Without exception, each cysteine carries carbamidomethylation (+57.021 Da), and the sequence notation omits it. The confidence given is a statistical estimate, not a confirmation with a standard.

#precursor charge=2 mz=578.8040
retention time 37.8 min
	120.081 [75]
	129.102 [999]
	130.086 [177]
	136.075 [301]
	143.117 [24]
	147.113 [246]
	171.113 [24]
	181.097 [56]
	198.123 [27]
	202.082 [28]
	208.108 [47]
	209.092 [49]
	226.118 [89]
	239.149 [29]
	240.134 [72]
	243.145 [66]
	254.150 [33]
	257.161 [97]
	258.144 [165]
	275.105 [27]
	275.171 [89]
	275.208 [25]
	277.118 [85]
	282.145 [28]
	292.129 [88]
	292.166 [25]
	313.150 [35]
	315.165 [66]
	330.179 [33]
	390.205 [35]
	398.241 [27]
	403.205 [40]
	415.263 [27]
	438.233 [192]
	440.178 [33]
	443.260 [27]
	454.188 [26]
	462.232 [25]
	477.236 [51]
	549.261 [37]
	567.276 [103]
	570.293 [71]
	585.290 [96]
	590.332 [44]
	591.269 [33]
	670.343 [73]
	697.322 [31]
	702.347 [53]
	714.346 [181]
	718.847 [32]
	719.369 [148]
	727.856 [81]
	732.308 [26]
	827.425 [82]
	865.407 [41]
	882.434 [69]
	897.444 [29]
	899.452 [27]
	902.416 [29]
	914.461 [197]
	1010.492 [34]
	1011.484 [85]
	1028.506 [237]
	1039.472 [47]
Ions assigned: 147.113 y1 +K; 275.171 y2 +Q; 438.233 y3 +Y; 567.276 y4 +E; 714.346 y5 +F; 827.425 y6 +L; 914.461 y7 +S; 1028.506 y8 +N; 243.145 b2 +KN; 330.179 b3 +S; 443.260 b4 +L; 590.332 b5 +F; 719.369 b6 +E; 882.434 b7 +Y; 1010.492 b8 +Q; 129.102 y1-H2O; 130.086 y1-NH3; 257.161 y2-H2O; 258.144 y2-NH3; 549.261 y4-H2O; 697.322 y5-NH3; 1011.484 y8-NH3; 226.118 b2-NH3; 313.150 b3-NH3; 702.347 b6-NH3; 865.407 b7-NH3; 415.263 a4; 570.293 p-NH3++; 202.082 internal-NS; 277.118 internal-FE; 292.129 internal-YQ; 315.165 internal-NSL; 390.205 internal-LFE; 440.178 internal-FEY; 462.232 internal-NSLF; 477.236 internal-SLFE; 120.081 Imm-F; 136.075 Imm-Y
Possible peptides:
1. KNSLFEYQK (firm, 99%)
Modified residues: none
Theoretical neutral mass: 1155.5924 Da
Error: +0.9 ppm
Bonds covered: 8 of 8
Precursor neutral mass: 1155.593 Da

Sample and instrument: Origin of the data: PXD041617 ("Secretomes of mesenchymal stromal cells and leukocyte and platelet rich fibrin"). The sample was prepared from Homo sapiens. Sample conditions: material: L-PRF conditioned medium; extract: conditioned medium, 3 kDa ultrafiltration. The protease here was trypsin. Fragmentation by HCD; spectra measured on LTQ Orbitrap Elite.